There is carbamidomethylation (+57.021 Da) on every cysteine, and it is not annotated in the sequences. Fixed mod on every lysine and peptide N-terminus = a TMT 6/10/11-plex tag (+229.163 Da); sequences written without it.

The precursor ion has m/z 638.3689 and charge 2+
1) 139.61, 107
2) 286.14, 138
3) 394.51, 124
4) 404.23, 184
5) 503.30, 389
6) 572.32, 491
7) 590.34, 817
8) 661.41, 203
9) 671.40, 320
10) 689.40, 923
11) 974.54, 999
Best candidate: SSVSVIGDILG - very likely / SSVSVLGDILG - long shot
Formula: C53[13C]4H99N12[15N]O19; Explained intensity: 95%; Cleavages seen: 5 of 10; Peptide ends: one end was not made by the enzyme
Fragment matches under the best match:
1) 139.61, 107 (?)
2) 286.14, 138 (int IGD)
3) 394.51, 124 (?)
4) 404.23, 184 (b2+)
5) 503.30, 389 (b3+)
6) 572.32, 491 (b4-H2O+)
7) 590.34, 817 (b4+)
8) 661.41, 203 (a5+)
9) 671.40, 320 (b5-H2O+)
10) 689.40, 923 (b5+)
11) 974.54, 999 (b8+)

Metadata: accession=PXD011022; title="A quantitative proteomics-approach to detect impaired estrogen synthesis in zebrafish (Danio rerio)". Origin (species): Danio rerio. Experimental condition: material: liver; time: 21 days exposure. The protease used was trypsin. The peptides were measured on Q Exactive.